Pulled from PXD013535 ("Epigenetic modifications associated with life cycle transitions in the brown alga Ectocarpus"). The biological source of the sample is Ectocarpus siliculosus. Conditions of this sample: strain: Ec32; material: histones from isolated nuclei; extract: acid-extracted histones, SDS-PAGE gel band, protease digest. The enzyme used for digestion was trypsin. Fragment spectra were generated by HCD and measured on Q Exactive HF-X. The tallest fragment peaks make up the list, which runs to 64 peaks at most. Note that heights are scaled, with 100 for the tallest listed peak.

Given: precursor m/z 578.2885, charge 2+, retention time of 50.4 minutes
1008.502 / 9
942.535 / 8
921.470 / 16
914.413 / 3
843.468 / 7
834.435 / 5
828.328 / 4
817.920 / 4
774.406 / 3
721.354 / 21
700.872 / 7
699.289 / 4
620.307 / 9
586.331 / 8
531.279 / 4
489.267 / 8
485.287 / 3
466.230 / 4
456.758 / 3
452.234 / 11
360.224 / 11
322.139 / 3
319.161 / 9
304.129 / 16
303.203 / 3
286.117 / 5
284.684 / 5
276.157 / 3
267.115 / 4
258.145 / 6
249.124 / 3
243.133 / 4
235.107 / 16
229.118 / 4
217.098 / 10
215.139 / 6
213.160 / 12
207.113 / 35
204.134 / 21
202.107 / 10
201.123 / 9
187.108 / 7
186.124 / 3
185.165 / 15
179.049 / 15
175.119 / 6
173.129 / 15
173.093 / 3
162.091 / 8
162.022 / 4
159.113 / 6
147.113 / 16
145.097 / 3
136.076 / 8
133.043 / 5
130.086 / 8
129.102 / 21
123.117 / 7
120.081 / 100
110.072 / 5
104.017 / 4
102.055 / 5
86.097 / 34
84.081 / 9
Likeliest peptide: FSSLTMEGVGK (confidence 0.99)
Mods: none
Theoretical neutral mass: 1154.5642 Da
Mass error: -1.5 ppm
Matched intensity: 66%
Bond coverage: 10 of 10
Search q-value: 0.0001
Organism: Ectocarpus siliculosus
Order not fixed by the main ion series: none
Fragment annotation: 84.081: Imm-K-NH3 | 86.097: Imm-L/I | 102.055: Imm-E | 120.081: Imm-F | 129.102: y_1-H2O+ | 130.086: y_1-NH3+ | 147.113: y_1+ | 173.129: int. SL-CO | 186.124: y_2-H2O+ | 187.108: y_2-NH3+ | 201.123: int. SL | 204.134: y_2+ | 207.113: a_2+ | 215.139: int. LT | 217.098: b_2-H2O+ | 235.107: b_2+ | 303.203: y_3+ | 304.129: b_3-H2O+ | 322.139: b_3+ | 360.224: y_4+ | 452.234: y_9-H2O++ | 489.267: y_5+ | 620.307: y_6+ | 721.354: y_7+ | 834.435: y_8+ | 921.470: y_9+ | 1008.502: y_10+